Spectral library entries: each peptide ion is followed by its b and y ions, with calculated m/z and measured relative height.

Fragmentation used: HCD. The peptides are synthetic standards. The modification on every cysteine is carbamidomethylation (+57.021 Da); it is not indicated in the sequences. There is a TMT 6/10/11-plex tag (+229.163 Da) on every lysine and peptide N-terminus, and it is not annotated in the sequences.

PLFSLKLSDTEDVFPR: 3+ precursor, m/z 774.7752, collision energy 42
[175.119,430] y1, [272.172,230] y2, [419.240,130] y3
[440.307,310] b2, [518.309,1000] y4, [572.878,190] b6^2
[587.375,210] b3, [633.336,200] y5, [674.407,140] b4
[730.450,180] b9^2, [787.492,80] b5, [845.495,80] b11^2
[863.426,360] y7, [903.008,560] b12^2, [942.009,80] y14^2
[1065.485,80] y9, [1178.569,90] y10

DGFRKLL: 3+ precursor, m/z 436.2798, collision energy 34
[132.102,90] y1, [245.186,70] y2, [345.197,510] b1
[353.198,180] b4^2, [379.776,30] y4^2, [402.219,250] b2
[481.821,1000] y6^2, [549.287,180] b3, [602.444,130] y3
[705.388,40] b4

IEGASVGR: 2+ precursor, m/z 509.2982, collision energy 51
[175.119,1000] y1, [232.140,150] y2, [331.209,90] y3
[343.254,250] b1, [418.241,60] y4, [472.297,220] b2
[529.318,430] b3, [546.299,200] y6, [600.355,400] b4
[675.342,50] y7, [687.387,150] b5

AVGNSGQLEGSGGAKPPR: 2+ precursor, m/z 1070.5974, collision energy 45
[175.119,270] y1, [272.172,80] y2, [301.207,1000] b1
[369.224,380] y3, [400.276,290] b2, [457.297,160] b3
[571.340,230] b4, [658.372,100] b5, [715.394,80] b6
[726.482,80] y4, [797.519,20] y5, [843.452,200] b7
[854.541,30] y6, [911.562,70] y7, [956.536,60] b8
[998.594,50] y8, [1055.616,250] y9, [1085.579,50] b9
[1184.658,80] y10, [1297.743,70] y11, [1343.675,30] b13
[1414.712,50] b14, [1482.823,60] y13, [1569.855,40] y14

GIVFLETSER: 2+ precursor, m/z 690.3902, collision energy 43
[175.119,990] y1, [287.192,700] b1, [304.162,90] y2
[391.194,120] y3, [400.276,720] b2, [492.241,420] y4
[499.344,860] b3, [621.284,90] y5, [646.413,1000] b4
[734.368,90] y6, [759.497,380] b5, [881.436,170] y7
[888.539,270] b6, [980.505,160] y8, [989.587,40] b7
[1093.589,40] y9

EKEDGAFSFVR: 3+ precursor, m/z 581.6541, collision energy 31
[175.119,310] y1, [274.187,10] y2, [358.739,40] b2^2
[359.213,30] b1, [423.260,110] b3^2, [480.774,1000] b4^2
[508.288,20] y4, [509.284,50] b5^2, [544.803,130] b6^2
[618.337,170] b7^2, [655.356,40] y5, [661.853,400] b8^2
[692.875,110] y10^2, [726.393,220] y6, [735.387,440] b9^2
[783.415,460] y7, [784.922,280] b10^2, [898.442,60] y8
[1027.484,20] y9

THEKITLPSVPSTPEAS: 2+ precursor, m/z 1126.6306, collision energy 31
[306.130,20] y3, [331.218,30] b1, [403.182,580] y4
[468.277,10] b2, [504.230,110] y5, [597.319,50] b3
[688.315,840] y7, [689.927,60] b8^2, [733.443,310] b9^2
[782.977,1000] b10^2, [787.383,60] y8, [831.503,80] b11^2
[875.019,170] b12^2, [925.543,350] b13^2, [954.577,70] b4
[971.468,300] y10, [1038.591,200] b15^2, [1067.661,150] b5
[1074.109,180] b16^2, [1084.552,30] y11, [1168.709,170] b6
[1281.793,820] b7, [1465.878,100] b9, [1564.946,490] b10
[1749.031,20] b12, [1850.079,30] b13

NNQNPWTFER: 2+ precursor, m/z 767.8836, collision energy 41
[175.119,870] y1, [304.162,90] y2, [344.213,420] b1
[451.230,140] y3, [458.256,360] b2, [552.278,140] y4
[586.315,570] b3, [700.358,1000] b4, [738.357,50] y5
[797.410,100] b5, [835.410,370] y6, [949.453,110] y7
[983.490,40] b6, [1077.511,50] y8, [1084.537,30] b7
[1191.554,70] y9

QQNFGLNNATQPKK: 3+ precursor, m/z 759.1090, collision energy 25
[358.229,270] b1, [376.276,130] y1, [415.797,550] y3^2
[479.826,320] y4^2, [530.350,220] y5^2, [565.869,130] y6^2
[622.890,150] y7^2, [679.911,140] y8^2, [747.399,260] b4
[764.964,240] y10^2, [804.420,130] b5, [830.586,1000] y3
[838.498,160] y11^2, [895.520,150] y12^2, [917.504,280] b6
[950.526,230] b13^2, [958.645,240] y4, [959.549,290] y13^2
[1031.547,230] b7, [1317.675,170] b10

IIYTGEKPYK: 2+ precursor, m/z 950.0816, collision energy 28
[343.254,830] b1, [376.276,230] y1, [456.338,910] b2
[590.361,100] y6^2, [619.402,430] b3, [632.389,170] b7^2
[636.392,1000] y3, [640.884,180] y7^2, [680.916,40] b8^2
[720.449,360] b4, [722.416,230] y8^2, [762.447,190] b9^2
[777.471,80] b5, [778.958,380] y9^2, [906.513,340] b6
[993.650,360] y4, [1122.692,90] y5, [1179.714,360] y6
[1263.771,520] b7, [1280.761,310] y7, [1443.825,450] y8
[1523.887,50] b9, [1556.909,300] y9

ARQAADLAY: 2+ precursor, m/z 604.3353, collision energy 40
[182.081,110] y1, [253.118,60] y2, [328.706,10] b4^2
[364.224,20] b5^2, [421.738,1000] b6^2, [457.308,10] b2
[478.280,180] b7^2, [513.798,140] b8^2, [727.441,10] b5
[842.468,130] b6, [955.552,30] b7, [1026.589,10] b8